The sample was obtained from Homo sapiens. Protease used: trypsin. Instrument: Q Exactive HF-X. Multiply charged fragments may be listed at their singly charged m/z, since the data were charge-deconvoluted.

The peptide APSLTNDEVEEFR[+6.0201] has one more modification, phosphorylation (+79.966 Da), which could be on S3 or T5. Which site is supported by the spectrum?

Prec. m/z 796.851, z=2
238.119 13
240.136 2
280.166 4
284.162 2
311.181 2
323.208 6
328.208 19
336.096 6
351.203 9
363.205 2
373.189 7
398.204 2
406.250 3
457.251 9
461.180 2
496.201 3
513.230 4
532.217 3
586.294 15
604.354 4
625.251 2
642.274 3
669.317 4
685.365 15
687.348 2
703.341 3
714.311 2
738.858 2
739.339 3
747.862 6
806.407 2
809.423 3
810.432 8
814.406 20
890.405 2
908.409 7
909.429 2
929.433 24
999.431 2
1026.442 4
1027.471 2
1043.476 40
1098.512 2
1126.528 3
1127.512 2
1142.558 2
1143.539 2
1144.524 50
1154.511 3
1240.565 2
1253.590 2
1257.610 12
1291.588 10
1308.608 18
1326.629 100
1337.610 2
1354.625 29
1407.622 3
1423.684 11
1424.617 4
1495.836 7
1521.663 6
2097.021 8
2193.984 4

The site turns out to be S3: APS[+79.9663]LTNDEVEEFR[+6.0201]. b3 at 336.096, y9 at 1144.524 and y10 at 1257.610 can be matched with the modification on S3, but not with it on T5.

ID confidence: 0.99
Ions assigned: {"328.208": "y2", "457.251": "y3", "586.294": "y4", "685.365": "y5", "814.406": "y6", "929.433": "y7", "1043.476": "y8", "1144.524": "y9", "1257.610": "y10", "1424.617": "y11", "1521.663": "y12", "336.096": "b3", "311.181": "y2-NH3", "1026.442": "y8-NH3", "1326.629": "y11-H3PO4", "1423.684": "y12-H3PO4", "238.119": "b3-H3PO4", "351.203": "b4-H3PO4", "532.217": "b5-H2O", "909.429": "b9-H3PO4", "747.862": "prec-H3PO4^2+"}